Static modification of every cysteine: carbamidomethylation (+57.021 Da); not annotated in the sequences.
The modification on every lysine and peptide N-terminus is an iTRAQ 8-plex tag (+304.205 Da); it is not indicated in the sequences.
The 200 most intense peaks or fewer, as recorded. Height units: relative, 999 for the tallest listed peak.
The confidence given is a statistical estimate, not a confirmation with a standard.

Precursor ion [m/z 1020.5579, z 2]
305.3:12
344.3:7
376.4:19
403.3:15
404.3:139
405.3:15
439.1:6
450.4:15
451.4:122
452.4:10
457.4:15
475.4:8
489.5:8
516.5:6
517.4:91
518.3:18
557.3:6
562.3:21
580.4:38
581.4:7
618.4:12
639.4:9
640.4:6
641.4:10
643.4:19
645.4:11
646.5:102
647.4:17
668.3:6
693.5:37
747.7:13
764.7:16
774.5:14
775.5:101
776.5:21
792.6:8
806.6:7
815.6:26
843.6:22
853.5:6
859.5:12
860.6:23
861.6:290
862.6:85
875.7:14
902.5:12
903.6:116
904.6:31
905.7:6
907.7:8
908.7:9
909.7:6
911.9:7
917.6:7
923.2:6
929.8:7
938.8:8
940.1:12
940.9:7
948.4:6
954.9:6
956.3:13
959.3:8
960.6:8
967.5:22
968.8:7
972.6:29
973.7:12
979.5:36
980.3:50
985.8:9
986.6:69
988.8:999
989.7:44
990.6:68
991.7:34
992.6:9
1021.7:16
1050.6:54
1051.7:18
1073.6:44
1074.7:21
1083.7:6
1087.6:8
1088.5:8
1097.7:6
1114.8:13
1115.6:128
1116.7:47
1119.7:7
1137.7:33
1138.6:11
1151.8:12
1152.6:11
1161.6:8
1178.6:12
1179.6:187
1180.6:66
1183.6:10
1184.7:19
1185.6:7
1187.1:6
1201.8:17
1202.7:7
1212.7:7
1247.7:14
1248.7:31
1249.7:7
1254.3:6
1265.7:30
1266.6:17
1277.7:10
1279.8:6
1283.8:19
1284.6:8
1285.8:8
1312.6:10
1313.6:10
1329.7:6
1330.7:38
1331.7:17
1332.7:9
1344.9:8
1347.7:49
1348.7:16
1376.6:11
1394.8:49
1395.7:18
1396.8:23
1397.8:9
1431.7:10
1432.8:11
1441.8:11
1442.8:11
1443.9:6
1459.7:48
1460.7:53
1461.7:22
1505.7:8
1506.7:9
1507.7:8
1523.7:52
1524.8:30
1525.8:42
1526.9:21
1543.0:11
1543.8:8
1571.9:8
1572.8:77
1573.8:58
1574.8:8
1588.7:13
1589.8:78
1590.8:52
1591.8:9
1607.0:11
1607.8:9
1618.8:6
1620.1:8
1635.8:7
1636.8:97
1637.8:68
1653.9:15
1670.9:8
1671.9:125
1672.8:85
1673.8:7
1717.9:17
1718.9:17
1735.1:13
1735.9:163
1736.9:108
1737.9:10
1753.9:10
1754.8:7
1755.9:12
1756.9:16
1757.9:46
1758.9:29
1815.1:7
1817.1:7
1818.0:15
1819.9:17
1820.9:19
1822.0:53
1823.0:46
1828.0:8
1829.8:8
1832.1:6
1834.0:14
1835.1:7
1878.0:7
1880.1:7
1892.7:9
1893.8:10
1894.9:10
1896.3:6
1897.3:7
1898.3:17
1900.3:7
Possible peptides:
1. VIEEQM(+15.99)EPALEK, confident
PTMs: oxidation on M6
Chemical formula: C75[13C]14H150N20[15N]2O29S
Monoisotopic mass: 2039.1070 Da
Precursor error: -2.8 ppm
Intensity explained: 42%
Cleavages seen: 10 of 11
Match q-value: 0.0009
Protein: Leucine-rich PPR motif-containing protein, mitochondrial (Lrpprc, Q5SGE0)
Residues: 1223-1234
Order not fixed by the main ion series: P8-A9
Labelled peaks: 404.3 is b1; 405.3 is b1 isotope; 451.4 is y1; 452.4 is y1 isotope; 517.4 is b2; 518.3 is b2 isotope; 562.3 is y2-18; 580.4 is y2; 581.4 is y2 isotope; 646.5 is b3; 647.4 is b3 isotope; 693.5 is y3; 775.5 is b4; 776.5 is b4 isotope; 843.6 is y5-18; 861.6 is y5; 862.6 is y5 isotope; 903.6 is b5; 904.6 is b5 isotope; 972.6 is y6-18; 973.7 is y6-18 isotope; 990.6 is y6; 991.7 is y6 isotope; 1050.6 is b6; 1051.7 is b6 isotope; 1137.7 is y7; 1138.6 is y7 isotope; 1179.6 is b7; 1180.6 is b7 isotope; 1265.7 is y8; 1266.6 is y8 isotope; 1330.7 is b9-17; 1331.7 is b9-17 isotope; 1347.7 is b9; 1348.7 is b9 isotope; 1394.8 is y9; 1395.7 is y9 isotope; 1460.7 is b10; 1461.7 is b10 isotope; 1523.7 is y10; 1524.8 is y10 isotope; 1572.8 is b11-17; 1573.8 is b11-17 isotope; 1589.8 is b11; 1590.8 is b11 isotope; 1636.8 is y11; 1637.8 is y11 isotope

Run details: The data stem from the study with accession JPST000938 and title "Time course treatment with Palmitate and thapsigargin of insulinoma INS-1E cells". This sample is of Rattus rattus origin. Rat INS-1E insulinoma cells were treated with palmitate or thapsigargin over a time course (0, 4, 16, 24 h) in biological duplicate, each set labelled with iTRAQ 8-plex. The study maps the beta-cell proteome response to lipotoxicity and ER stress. Conditions of this sample: material: INS-1E insulinoma cells; strain: INS-1E. Digestion protease: trypsin. Recorded with CID fragmentation (instrument: LTQ Orbitrap Velos). MS2 resolution: low (0.5 m/z tolerance).